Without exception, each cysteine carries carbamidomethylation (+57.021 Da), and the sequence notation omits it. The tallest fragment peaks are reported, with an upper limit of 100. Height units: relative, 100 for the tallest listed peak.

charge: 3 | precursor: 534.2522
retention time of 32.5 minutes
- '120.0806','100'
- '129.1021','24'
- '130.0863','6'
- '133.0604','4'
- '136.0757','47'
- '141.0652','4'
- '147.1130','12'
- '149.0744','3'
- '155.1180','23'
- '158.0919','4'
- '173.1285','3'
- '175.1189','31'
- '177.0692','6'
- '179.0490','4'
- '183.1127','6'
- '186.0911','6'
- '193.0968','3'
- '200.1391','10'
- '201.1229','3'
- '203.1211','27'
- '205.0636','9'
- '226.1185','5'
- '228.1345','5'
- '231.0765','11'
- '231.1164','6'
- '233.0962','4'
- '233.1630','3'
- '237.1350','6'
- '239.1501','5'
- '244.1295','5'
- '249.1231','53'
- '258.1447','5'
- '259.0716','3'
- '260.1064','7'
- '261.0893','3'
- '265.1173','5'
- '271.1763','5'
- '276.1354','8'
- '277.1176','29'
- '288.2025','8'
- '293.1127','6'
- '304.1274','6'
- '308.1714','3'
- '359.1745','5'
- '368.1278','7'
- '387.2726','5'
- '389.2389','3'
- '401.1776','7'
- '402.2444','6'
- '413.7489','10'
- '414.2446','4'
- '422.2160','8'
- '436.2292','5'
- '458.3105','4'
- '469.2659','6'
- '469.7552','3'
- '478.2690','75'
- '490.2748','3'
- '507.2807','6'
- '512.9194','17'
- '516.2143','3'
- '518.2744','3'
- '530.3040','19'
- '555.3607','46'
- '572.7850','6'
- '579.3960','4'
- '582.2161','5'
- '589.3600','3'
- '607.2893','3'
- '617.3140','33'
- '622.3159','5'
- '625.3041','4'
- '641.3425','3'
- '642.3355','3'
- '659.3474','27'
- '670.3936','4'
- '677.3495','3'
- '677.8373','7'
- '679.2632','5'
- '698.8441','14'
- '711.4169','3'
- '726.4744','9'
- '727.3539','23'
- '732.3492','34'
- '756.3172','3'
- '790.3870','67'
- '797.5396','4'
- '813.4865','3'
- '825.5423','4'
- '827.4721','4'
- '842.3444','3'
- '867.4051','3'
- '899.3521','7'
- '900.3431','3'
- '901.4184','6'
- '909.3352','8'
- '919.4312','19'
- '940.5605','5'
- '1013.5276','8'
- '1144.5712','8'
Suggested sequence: M(+15.99)GYYDERDPAVLR, high
Formula: C69H105N19O23S
Calculated monoisotopic mass: 1599.7351 Da
Explained intensity: 34%
Cleavages seen: 11 of 12
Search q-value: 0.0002
Residues whose order the peaks leave open: Y4-D5
What each peak is: 175.12 (y1); 288.20 (y2); 387.27 (y3); 458.31 (y4); 555.36 (y5); 670.39 (y6); 413.75 (y7^2); 478.27 (y8^2); 617.31 (y10^2); 698.84 (y11^2); 727.35 (y12^2); 205.06 (b2); 368.13 (b3); 158.09 (y1-17); 271.18 (y2-17); 469.27 (y8-18^2); 469.76 (y8-17^2); 141.07 (b2-64); 304.13 (b3-64); 582.22 (b5-64); 177.07 (a2); 512.92 (parent-64^3); 401.18 (int. DER); 136.08 (Imm-Y)
Further peaks fit a co-eluting peptide: FEMEQNLR, 2+, precursor 533.75. Ions: 277.12 (b2); 402.24 (y3); 530.30 (y4); 659.35 (y5); 790.39 (y6); 919.43 (y7)

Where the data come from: Conditions of this sample: organism: Metallosphaera javensis; material: whole cells; treatment: none (host monoculture). Proteins were proteolysed with trypsin. Spectra were recorded on Orbitrap Exploris 480 using HCD fragmentation.